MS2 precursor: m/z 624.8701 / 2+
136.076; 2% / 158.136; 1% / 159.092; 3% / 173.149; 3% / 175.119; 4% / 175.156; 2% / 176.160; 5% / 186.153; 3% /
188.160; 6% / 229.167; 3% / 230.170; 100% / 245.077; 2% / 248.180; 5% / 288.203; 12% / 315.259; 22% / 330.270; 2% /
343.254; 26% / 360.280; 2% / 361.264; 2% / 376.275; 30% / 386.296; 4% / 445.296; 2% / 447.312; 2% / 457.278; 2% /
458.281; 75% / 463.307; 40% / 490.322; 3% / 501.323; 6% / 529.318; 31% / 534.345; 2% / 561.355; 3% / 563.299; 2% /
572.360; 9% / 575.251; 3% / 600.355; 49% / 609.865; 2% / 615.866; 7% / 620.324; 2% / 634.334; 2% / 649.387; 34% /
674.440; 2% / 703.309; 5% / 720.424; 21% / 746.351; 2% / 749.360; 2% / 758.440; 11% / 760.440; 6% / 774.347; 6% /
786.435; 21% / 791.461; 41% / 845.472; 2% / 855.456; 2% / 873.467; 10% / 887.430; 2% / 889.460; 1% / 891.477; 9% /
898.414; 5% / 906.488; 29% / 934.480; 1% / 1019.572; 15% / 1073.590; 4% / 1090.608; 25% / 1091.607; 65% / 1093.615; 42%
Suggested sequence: (+229.16)-LDAAWSK(+229.16)
ID confidence: 0.99
Other possibilities: -
PTMs: a TMT 6/10/11-plex tag on the N-terminus and a TMT 6/10/11-plex tag on K7 | Elemental formula: C52[13C]8H95N11[15N]2O15 | Monoisotopic mass: 1247.7280 Da | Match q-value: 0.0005 | Protein's organism: Drosophila melanogaster | Observed mass: 1247.726 Da
Fragment annotation:
136.076; 2% <?> / 158.136; 1% <?> / 159.092; 3% <Imm-W> / 173.149; 3% <?> / 175.119; 4% <?> / 175.156; 2% <?> / 176.160; 5% <?> / 186.153; 3% <?> /
188.160; 6% <?> / 229.167; 3% <?> / 230.170; 100% <whole tag> / 245.077; 2% <?> / 248.180; 5% <?> / 288.203; 12% <?> / 315.259; 22% <a1> / 330.270; 2% <?> /
343.254; 26% <b1> / 360.280; 2% <?> / 361.264; 2% <?> / 376.275; 30% <y1> / 386.296; 4% <?> / 445.296; 2% <y2-H2O> / 447.312; 2% <?> / 457.278; 2% <?> /
458.281; 75% <b2> / 463.307; 40% <y2> / 490.322; 3% <?> / 501.323; 6% <a3> / 529.318; 31% <b3> / 534.345; 2% <?> / 561.355; 3% <?> / 563.299; 2% <?> /
572.360; 9% <a4> / 575.251; 3% <?> / 600.355; 49% <b4> / 609.865; 2% <?> / 615.866; 7% <precursor-H2O(2+)> / 620.324; 2% <?> / 634.334; 2% <?> / 649.387; 34% <y3> /
674.440; 2% <?> / 703.309; 5% <?> / 720.424; 21% <y4> / 746.351; 2% <?> / 749.360; 2% <?> / 758.440; 11% <a5> / 760.440; 6% <?> / 774.347; 6% <?> /
786.435; 21% <b5> / 791.461; 41% <y5> / 845.472; 2% <a6> / 855.456; 2% <b6-H2O> / 873.467; 10% <b6> / 887.430; 2% <?> / 889.460; 1% <y6-NH3> / 891.477; 9% <?> /
898.414; 5% <?> / 906.488; 29% <y6> / 934.480; 1% <?> / 1019.572; 15% <?> / 1073.590; 4% <?> / 1090.608; 25% <?> / 1091.607; 65% <?> / 1093.615; 42% <?>

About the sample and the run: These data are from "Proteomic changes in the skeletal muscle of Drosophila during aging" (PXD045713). Derived from Drosophila melanogaster. The sample: run type: fraction series; strain: w1118; material: thorax (skeletal muscle), male; mixed conditions: age 1 week and 8 weeks; fraction: 2. Protein cleavage by trypsin. For these measurements the instrument was Orbitrap Fusion and fragmentation was done by HCD.